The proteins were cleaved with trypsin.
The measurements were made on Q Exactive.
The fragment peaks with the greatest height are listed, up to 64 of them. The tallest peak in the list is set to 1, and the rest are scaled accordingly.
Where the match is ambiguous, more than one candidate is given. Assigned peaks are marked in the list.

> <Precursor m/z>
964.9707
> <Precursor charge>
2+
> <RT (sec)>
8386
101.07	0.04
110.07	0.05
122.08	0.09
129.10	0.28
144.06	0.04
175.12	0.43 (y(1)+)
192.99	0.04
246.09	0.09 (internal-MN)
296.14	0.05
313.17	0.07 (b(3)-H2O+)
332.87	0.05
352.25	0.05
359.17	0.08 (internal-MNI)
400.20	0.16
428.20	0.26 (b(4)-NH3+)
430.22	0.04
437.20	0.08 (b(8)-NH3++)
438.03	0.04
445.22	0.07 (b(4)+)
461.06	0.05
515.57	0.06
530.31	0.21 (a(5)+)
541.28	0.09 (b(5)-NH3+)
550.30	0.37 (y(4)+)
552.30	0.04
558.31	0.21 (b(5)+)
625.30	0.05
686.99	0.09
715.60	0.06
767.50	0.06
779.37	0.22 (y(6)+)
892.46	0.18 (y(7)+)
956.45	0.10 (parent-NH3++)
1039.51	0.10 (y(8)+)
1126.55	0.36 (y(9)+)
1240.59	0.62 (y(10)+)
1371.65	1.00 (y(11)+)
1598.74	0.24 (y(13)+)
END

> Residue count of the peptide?
It has 16 residues.

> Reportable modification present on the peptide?
Nope.

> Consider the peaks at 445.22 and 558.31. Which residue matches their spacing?
Observed difference: 113.09. Matching residue: leucine or isoleucine (L/I). Residue mass: 113.08.

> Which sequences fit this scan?
#1 KAMNIMNSFINDIFDR: near certain, 99%